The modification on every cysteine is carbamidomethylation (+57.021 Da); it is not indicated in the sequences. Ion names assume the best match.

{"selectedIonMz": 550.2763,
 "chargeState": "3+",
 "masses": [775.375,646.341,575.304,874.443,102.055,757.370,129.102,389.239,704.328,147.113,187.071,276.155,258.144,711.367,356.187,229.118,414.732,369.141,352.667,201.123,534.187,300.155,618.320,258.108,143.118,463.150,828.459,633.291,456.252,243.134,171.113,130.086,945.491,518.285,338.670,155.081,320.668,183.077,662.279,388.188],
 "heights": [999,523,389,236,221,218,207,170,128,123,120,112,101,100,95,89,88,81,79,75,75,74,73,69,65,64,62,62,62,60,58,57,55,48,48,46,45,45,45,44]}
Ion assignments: 102.06 [immonium E], 129.10 [y1-H2O], 130.09 [y1-NH3], 143.12 [int. AV-CO], 147.11 [y1], 171.11 [int. AV], 187.07 [int. GE], 201.12 [int. VE-CO], 229.12 [int. VE], 243.13 [int. EL], 258.11 [int. EAG], 258.14 [y2-H2O], 276.16 [y2], 300.16 [int. AVE], 352.67 [b6++], 388.19 [b7++], 389.24 [y3], 463.15 [int. DM[Oxidation]EA], 518.29 [y4], 575.30 [y5], 633.29 [b5], 646.34 [y6], 704.33 [b6], 711.37 [b7-CH4SO], 775.38 [b7], 874.44 [b8], 945.49 [y9]
Best candidate: LKDM[Oxidation]EAAVEAGELEK, confident
Modifications: oxidation on M4
Molecular formula: C69H117N17O27S
Matched intensity: 81%
Cleavages seen: 10 of 14
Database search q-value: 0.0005
From protein: Small ribosomal subunit protein uS2 (rpsB, Q2SWZ8)
Precursor neutral mass: 1647.807 Da

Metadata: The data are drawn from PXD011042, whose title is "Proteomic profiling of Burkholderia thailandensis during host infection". Species listed for the study: Homo sapiens and Burkholderia thailandensis. Click reaction with biotin-alkyne and streptavidin enrichment; short SDS-PAGE lane cut into 10 bands, in-gel trypsin digestion; nanoLC C18 coupled to Q Exactive, data-dependent top-15, label-free spectral counting. The protease used was trypsin. Spectra were acquired on Q Exactive.